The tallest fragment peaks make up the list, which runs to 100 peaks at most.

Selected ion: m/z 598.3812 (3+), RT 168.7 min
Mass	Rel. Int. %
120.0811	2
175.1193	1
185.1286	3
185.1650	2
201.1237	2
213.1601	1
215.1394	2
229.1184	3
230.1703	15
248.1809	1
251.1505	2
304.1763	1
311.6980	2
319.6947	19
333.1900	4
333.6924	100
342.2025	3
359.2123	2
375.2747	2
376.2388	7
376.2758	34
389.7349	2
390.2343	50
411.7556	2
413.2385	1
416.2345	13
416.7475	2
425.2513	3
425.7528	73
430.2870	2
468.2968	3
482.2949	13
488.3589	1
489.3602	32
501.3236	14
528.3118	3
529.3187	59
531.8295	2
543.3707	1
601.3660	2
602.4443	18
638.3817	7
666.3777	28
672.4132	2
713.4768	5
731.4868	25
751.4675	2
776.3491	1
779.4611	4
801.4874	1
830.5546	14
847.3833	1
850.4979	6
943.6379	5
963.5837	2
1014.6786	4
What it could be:
  (tmt)-EGIHLALVELLK(tmt)	99%
Modified residues: a TMT 6/10/11-plex tag on the N-terminus and a TMT 6/10/11-plex tag on K12
Chemical formula: C78[13C]8H147N17[15N]2O21
Monoisotopic mass: 1792.1228 Da
Error: -0.6 ppm
Share of listed intensity explained: 89%
Bonds covered: 11 of 11
From protein: Integrator complex subunit 4 (INTS4, Q96HW7)
Protein positions: 480-491
Residues whose order the peaks leave open: none
Fragment ions:
  333.6924 b4²⁺
  425.7528 b6²⁺
  529.3187 b3
  390.2343 b5²⁺
  376.2758 y1
  489.3602 y2
  666.3777 b4
  731.4868 y4
  602.4443 y3
  230.1703 cleaved tag
  501.3236 a3
  830.5546 y5
  482.2949 b7²⁺
  416.2345 b2
  638.3817 a4
  850.4979 b6
  713.4768 y4-H2O
  943.6379 y6
  779.4611 b5
  1014.6786 y7
  229.1184 int VE
  342.2025 int LVE
  185.1286 int LA
  359.2123 b1
  751.4675 a5
  185.1650 int LV-CO
  531.8295 b8²⁺
  963.5837 b7
  251.1505 int IH
  201.1237 int VE-CO
  416.7475 b6-H2O²⁺
  213.1601 int LV
  413.2385 int ALVE

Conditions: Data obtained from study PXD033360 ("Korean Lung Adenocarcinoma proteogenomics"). The sample was taken from Homo sapiens. The sample: material: lung tissue; clinical group: never-smoker lung adenocarcinoma without EGFR or ALK alteration; extract: tryptic peptides, high-pH reversed-phase fraction, global proteome; fraction: 18. Digested with trypsin. Measured on Q Exactive (HCD).